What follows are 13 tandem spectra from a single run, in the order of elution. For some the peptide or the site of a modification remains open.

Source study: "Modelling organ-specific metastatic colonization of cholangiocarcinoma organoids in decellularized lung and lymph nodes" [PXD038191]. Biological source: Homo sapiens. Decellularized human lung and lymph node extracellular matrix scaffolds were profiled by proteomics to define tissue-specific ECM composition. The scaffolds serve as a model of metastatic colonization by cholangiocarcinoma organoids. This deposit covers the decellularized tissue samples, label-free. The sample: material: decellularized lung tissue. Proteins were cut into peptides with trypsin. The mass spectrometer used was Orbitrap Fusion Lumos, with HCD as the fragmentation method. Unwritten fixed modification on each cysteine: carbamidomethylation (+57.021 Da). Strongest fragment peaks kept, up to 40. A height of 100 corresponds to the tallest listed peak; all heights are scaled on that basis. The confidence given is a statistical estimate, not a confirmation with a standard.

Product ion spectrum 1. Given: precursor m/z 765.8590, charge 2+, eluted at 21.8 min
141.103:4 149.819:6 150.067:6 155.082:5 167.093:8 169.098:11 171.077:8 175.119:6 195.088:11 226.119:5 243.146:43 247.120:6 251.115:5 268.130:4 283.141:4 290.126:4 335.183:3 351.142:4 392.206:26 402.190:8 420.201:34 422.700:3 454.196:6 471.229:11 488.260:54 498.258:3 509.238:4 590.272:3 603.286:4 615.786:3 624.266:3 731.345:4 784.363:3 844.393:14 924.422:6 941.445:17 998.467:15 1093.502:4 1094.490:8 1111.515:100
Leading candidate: GPAGHP[+15.9949]GPP[+15.9949]GADGAQGR
Chance of being right: 75%
Measured neutral mass: 1529.703 Da
What each peak is:
* 175.119 = y1
* 488.260 = y5
* 603.286 = y6
* 731.345 = y8
* 844.393 = y9
* 422.700 = y9(2+)
* 941.445 = y10
* 471.229 = y10(2+)
* 998.467 = y11
* 1111.515 = y12
* 155.082 = b2
* 226.119 = b3
* 283.141 = b4
* 420.201 = b5
* 590.272 = b7
* 924.422 = y10-17
* 1093.502 = y12-18
* 1094.490 = y12-17
* 615.786 = y13-18(2+)
* 402.190 = b5-18
* 392.206 = a5
* 141.103 = int PA-28
* 167.093 = int GH-28
* 169.098 = int PA
* 171.077 = int P[+15.9949]G
* 195.088 = int GH
* 251.115 = int HP[+15.9949]
* 268.130 = int P[+15.9949]GP
* 454.196 = int PP[+15.9949]GAD
* 509.238 = int P[+15.9949]GPP[+15.9949]GA

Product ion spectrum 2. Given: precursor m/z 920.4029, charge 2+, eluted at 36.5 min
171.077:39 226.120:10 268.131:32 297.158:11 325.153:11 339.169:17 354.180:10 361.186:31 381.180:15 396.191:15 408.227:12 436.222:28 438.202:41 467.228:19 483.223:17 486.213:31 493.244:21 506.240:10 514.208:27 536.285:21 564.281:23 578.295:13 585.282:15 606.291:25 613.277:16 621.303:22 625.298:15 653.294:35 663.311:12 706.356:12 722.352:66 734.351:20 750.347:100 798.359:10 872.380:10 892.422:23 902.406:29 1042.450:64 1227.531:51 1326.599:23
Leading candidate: GDFGHVGQP[+15.9949]GPP[+15.9949]GEDGER
Chance of being right: 35%
Measured neutral mass: 1838.791 Da
What each peak is:
* 361.186 = y3
* 872.380 = y8
* 1042.450 = y10
* 1227.531 = y12
* 1326.599 = y13
* 514.208 = b5
* 613.277 = b6
* 798.359 = b8
* 486.213 = a5
* 585.282 = a6
* 268.131 = int P[+15.9949]GP
* 325.153 = int GPP[+15.9949]G
* 381.180 = int P[+15.9949]GPP[+15.9949]
* 396.191 = int QP[+15.9949]GP
* 438.202 = int P[+15.9949]GPP[+15.9949]G

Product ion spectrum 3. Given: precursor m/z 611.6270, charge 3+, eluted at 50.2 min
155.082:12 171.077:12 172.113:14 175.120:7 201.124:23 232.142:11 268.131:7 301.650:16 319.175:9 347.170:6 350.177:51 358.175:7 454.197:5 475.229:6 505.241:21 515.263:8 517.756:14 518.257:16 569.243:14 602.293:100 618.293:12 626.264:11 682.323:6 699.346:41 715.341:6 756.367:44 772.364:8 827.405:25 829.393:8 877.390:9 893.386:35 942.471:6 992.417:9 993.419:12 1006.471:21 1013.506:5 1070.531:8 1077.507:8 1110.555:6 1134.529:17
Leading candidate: GPP[+15.9949]GPM[+15.9949]GPP[+15.9949]GLAGPPGESGR
Chance of being right: 35%
Not ruled out: GPP[+15.9949]GP[+15.9949]MGPP[+15.9949]GLAGPPGESGR (20%); GP[+15.9949]P[+15.9949]GPMGPP[+15.9949]GLAGPPGESGR (10%)
The doubt is over which residue is modified.
Measured neutral mass: 1831.859 Da
What each peak is (first sequence):
* 175.120 = y1
* 232.142 = y2
* 319.175 = y3
* 505.241 = y5
* 602.293 = y6
* 301.650 = y6(2+)
* 699.346 = y7
* 350.177 = y7(2+)
* 756.367 = y8
* 827.405 = y9
* 1110.555 = y12
* 155.082 = b2
* 268.131 = b3
* 569.243 = b6
* 626.264 = b7
* 893.386 = b10
* 1006.471 = b11
* 1077.507 = b12
* 1134.529 = b13
* 682.323 = y7-17
* 772.364 = b9-64
* 829.393 = b10-64
* 942.471 = b11-64
* 1013.506 = b12-64
* 1070.531 = b13-64
* 171.077 = int P[+15.9949]G

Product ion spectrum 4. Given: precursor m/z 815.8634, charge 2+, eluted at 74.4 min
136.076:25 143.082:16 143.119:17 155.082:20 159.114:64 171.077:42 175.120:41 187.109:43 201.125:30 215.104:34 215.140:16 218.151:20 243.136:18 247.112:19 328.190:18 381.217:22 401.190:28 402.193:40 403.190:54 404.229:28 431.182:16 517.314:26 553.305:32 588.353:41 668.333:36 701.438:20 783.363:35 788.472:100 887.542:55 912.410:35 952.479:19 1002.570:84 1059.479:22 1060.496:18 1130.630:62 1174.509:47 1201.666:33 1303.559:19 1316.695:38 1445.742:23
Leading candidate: VDLEDFEN[+0.9840]N[+0.9840]TAYAK
Chance of being right: 99%
Mods: deamidation on N8 and deamidation on N9; Protein match: Microfibril-associated glycoprotein 4 (MFAP4, P55083); Taxon: Homo sapiens; Measured neutral mass: 1629.712 Da
What each peak is:
* 218.151 = y2
* 381.217 = y3
* 553.305 = y5
* 668.333 = y6
* 783.363 = y7
* 912.410 = y8
* 1059.479 = y9
* 1174.509 = y10
* 1303.559 = y11
* 215.104 = b2
* 328.190 = b3
* 201.125 = y2-17
* 187.109 = a2
* 136.076 = imm. Y

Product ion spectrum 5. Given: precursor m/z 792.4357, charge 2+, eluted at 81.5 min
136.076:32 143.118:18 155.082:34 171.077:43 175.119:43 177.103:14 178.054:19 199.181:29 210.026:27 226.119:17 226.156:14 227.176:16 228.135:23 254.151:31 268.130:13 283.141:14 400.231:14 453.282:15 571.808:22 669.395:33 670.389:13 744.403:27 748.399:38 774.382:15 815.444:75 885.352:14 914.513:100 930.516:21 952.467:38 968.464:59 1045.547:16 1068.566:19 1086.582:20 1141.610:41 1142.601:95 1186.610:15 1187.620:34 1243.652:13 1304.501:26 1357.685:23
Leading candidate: ILNTPN[+0.9840]CALQIVAR
Chance of being right: 90%
Mods: deamidation on N6; Protein match: Stromal cell-derived factor 1 (CXCL12, P48061); Taxon: Homo sapiens; Measured neutral mass: 1582.857 Da
What each peak is:
* 175.119 = y1
* 930.516 = y8
* 1045.547 = y9
* 1142.601 = y10
* 571.808 = y10(2+)
* 1243.652 = y11
* 1357.685 = y12
* 227.176 = b2
* 199.181 = a2

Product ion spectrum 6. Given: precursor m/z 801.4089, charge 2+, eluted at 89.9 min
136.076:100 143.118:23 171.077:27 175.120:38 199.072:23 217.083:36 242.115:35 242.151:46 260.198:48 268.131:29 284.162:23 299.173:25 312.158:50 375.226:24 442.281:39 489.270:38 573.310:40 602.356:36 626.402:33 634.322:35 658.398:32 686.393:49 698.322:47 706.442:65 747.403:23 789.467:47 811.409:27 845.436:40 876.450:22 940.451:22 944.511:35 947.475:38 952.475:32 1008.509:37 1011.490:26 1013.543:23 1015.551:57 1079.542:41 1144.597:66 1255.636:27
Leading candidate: DTLQEANDILNN[+0.9840]LK
Chance of being right: 98%
Mods: deamidation on N12; Protein match: Laminin subunit gamma-1 (LAMC1, P11047); Taxon: Homo sapiens; Measured neutral mass: 1600.803 Da
What each peak is:
* 260.198 = y2
* 375.226 = y3
* 489.270 = y4
* 602.356 = y5
* 944.511 = y8
* 1015.551 = y9
* 1144.597 = y10
* 217.083 = b2
* 1255.636 = y11-17
* 199.072 = b2-18
* 312.158 = b3-18

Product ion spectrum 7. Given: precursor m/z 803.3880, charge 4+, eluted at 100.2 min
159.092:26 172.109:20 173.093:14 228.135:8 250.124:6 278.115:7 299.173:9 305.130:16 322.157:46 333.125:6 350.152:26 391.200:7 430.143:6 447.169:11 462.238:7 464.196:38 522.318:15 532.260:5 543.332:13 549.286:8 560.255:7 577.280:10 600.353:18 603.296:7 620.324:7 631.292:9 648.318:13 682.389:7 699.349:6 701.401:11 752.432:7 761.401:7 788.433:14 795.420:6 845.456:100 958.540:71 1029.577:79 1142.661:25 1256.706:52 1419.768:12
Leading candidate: none found
Measured neutral mass: 3209.523 Da

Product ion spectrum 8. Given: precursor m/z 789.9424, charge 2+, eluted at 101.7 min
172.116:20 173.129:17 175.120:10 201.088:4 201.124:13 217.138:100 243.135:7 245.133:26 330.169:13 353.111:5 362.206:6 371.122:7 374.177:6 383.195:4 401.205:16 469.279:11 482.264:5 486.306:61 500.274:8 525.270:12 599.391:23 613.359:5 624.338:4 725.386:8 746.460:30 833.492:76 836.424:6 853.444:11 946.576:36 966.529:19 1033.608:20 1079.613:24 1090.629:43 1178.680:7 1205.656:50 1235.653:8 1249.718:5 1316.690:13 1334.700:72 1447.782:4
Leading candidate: SLEAVLIQTVYNTK
Chance of being right: 99%
Mods: none; Protein match: Basement membrane-specific heparan sulfate proteoglycan core protein (HSPG2, P98160); Taxon: Homo sapiens; Measured neutral mass: 1577.870 Da; Cleavage: one end was not made by the enzyme
What each peak is:
* 362.206 = y3
* 525.270 = y4
* 624.338 = y5
* 725.386 = y6
* 853.444 = y7
* 966.529 = y8
* 1079.613 = y9
* 1178.680 = y10
* 1249.718 = y11
* 201.124 = b2
* 330.169 = b3
* 401.205 = b4
* 500.274 = b5
* 613.359 = b6
* 836.424 = y7-17
* 383.195 = b4-18
* 482.264 = b5-18
* 173.129 = a2

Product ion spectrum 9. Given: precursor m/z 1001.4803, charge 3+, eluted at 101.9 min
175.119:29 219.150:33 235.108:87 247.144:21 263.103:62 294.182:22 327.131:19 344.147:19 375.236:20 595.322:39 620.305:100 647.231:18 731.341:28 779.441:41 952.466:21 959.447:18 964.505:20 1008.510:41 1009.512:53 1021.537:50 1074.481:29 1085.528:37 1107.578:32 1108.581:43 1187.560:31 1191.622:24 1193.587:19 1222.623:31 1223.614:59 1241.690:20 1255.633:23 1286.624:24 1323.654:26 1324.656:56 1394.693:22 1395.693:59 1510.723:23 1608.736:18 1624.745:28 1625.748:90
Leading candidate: VDCEIDKVDLVFLM[+15.9949]DGSTSIQPNDFK selected as M+1
Chance of being right: 90%
Mods: oxidation on M14; Protein match: Collagen alpha-6(VI) chain (COL6A6, A6NMZ7); Taxon: Homo sapiens; Measured neutral mass: 3001.419 Da (M+1 peak)
What each peak is:
* 294.182 = y2
* 620.305 = y5
* 1193.587 = y11
* 959.447 = b8
* 1074.481 = b9
* 1187.560 = b10
* 1286.624 = b11
* 731.341 = y6-17

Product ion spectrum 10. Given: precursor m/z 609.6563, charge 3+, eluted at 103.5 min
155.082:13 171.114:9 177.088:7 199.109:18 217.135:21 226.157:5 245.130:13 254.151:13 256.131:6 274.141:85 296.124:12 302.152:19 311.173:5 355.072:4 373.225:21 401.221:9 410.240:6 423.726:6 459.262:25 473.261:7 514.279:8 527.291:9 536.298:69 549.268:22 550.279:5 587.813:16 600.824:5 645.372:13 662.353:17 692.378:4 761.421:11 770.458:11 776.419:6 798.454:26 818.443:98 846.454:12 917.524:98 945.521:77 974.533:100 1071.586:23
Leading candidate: VLFQDVTFTMGQVVSR
Chance of being right: 60%
Measured neutral mass: 1825.947 Da
What each peak is:
* 645.372 = y6
* 776.419 = y7

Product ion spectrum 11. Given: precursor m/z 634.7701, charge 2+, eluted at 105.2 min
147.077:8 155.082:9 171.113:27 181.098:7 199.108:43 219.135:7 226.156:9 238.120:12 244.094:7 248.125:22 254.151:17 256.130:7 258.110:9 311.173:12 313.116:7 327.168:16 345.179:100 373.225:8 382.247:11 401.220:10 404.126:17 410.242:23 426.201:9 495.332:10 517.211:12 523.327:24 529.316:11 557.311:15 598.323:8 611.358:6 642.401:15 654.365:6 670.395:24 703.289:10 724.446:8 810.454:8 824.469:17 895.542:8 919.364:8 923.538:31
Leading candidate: NECLWTDMLS
Chance of being right: 90%
Mods: only the fixed ones; Protein match: Metalloproteinase inhibitor 3 (TIMP3, P35625); Taxon: Homo sapiens; Measured neutral mass: 1267.526 Da; Cleavage: one end was not made by the enzyme
What each peak is:
* 219.135 = y2
* 244.094 = b2
* 404.126 = b3
* 517.211 = b4
* 703.289 = b5
* 919.364 = b7

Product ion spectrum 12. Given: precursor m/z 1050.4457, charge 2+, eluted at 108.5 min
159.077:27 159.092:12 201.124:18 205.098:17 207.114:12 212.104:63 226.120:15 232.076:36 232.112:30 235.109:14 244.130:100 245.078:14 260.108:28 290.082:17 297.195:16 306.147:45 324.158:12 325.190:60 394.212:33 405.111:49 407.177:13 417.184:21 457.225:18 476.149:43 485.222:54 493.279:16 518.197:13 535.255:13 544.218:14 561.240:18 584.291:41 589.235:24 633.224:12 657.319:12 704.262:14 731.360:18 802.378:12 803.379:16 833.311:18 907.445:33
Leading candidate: ACEDIDECSLPNICVFGT
Chance of being right: 90%
Mods: only the fixed ones; Protein match: Fibrillin-1 (FBN1, P35555); Taxon: Homo sapiens; Measured neutral mass: 2098.877 Da; Cleavage: one end was not made by the enzyme
What each peak is:
* 324.158 = y3
* 907.445 = y8
* 232.076 = b2
* 476.149 = b4
* 589.235 = b5
* 704.262 = b6
* 833.311 = b7
* 159.077 = y2-18
* 306.147 = y3-18
* 561.240 = a5
* 325.190 = int LPN
* 405.111 = int CED
* 407.177 = int CVF
* 485.222 = int PNIC
* 518.197 = int CEDI
* 584.291 = int PNICV
* 731.360 = int PNICVF

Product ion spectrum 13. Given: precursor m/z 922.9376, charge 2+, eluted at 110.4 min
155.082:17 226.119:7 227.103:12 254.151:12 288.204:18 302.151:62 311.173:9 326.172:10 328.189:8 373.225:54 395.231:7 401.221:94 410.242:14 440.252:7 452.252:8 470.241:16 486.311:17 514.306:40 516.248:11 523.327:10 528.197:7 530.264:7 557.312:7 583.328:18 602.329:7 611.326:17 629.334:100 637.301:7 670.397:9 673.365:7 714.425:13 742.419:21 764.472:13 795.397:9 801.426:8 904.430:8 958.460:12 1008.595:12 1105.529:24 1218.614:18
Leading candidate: ADDPEVLFYLDDFGTK
Chance of being right: 90%
Mods: none; Protein match: Collagen alpha-6(VI) chain (COL6A6, A6NMZ7); Taxon: Homo sapiens; Measured neutral mass: 1843.861 Da; Cleavage: one end was not made by the enzyme
What each peak is:
* 452.252 = y4
* 795.397 = y7
* 958.460 = y8
* 1105.529 = y9
* 1218.614 = y10
* 528.197 = b5